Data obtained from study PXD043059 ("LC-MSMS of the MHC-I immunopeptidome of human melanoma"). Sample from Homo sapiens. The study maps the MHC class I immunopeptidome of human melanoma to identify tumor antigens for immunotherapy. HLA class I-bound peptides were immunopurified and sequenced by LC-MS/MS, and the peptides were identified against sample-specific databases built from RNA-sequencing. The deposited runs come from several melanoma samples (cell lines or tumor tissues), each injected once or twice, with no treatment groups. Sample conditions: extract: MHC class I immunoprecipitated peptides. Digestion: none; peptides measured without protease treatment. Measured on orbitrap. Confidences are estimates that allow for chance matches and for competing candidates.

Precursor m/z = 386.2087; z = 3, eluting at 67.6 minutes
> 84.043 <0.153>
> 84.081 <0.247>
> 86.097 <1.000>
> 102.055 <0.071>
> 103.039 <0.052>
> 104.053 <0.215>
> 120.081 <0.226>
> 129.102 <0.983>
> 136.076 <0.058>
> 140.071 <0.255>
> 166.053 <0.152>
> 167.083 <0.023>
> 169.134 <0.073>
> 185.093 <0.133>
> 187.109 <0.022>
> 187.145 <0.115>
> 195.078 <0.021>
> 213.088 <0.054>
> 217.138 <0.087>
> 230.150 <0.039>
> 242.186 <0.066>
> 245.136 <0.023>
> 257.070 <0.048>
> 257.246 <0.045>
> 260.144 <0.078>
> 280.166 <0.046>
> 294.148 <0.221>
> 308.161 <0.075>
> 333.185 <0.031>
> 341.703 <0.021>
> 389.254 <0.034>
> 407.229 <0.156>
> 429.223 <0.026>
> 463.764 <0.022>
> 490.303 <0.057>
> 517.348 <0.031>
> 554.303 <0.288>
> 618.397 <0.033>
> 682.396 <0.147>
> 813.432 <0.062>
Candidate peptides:
  ETIMKFLKM(ox) 99%
Modifications: oxidation on M9
Monoisotopic mass: 1155.6032 Da
Precursor mass error: +0.9 ppm
Cleavages seen: 7 of 8
Organism: Homo sapiens
Residues whose order the peaks leave open: E1-T2
Assignments:
y1 +M(ox) 166.053
y2 +K 294.148
y3 +L 407.229
y4 +F 554.303
y5 +K 682.396
y5^2 341.703
y6 +M 813.432
y7^2 +I 463.764
y2-CH4SO 230.150
y4-CH4SO 490.303
y5-CH4SO 618.397
y5-NH3^2 333.185
b2-H2O 213.088
a1 102.055
internal LK 242.186
internal MK 260.144
internal KFL 389.254
internal KFLK 517.348
imm E-H2O 84.043
imm K-NH3 84.081
imm L/I 86.097
imm M 104.053
imm F 120.081